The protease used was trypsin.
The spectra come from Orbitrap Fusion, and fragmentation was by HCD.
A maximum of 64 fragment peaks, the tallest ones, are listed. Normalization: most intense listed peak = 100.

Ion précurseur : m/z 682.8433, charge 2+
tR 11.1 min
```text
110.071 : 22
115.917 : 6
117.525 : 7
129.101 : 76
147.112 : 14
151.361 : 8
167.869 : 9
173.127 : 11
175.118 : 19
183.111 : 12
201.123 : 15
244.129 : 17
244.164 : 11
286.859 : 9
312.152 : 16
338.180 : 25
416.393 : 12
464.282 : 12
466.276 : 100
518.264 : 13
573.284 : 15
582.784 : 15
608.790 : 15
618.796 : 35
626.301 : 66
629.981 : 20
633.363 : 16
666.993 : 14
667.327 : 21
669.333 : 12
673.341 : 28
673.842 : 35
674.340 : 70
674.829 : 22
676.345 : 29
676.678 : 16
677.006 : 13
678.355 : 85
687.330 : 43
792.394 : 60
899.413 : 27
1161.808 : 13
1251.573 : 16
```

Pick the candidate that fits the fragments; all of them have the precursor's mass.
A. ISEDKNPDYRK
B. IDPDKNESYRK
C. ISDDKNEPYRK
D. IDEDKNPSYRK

Candidate A, ISEDKNPDYRK. The b and y ions that match come to 11 for A, 5 for B, 7 for C and 5 for D.

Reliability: 0.99
Annotation: y(1)-H2O (129.101) | y(1) (147.112) | a(2) (173.127) | b(2)-H2O (183.111) | b(2) (201.123) | internal DK (244.129) | b(3)-H2O (312.152) | y(3) (466.276) | y(8) 2+ (518.264) | b(5) (573.284) | y(9) 2+ (582.784) | y(10) 2+ (626.301) | prec-H2O 2+ (673.842) | y(5) (678.355) | b(6) (687.330) | y(6) (792.394) | b(8) (899.413)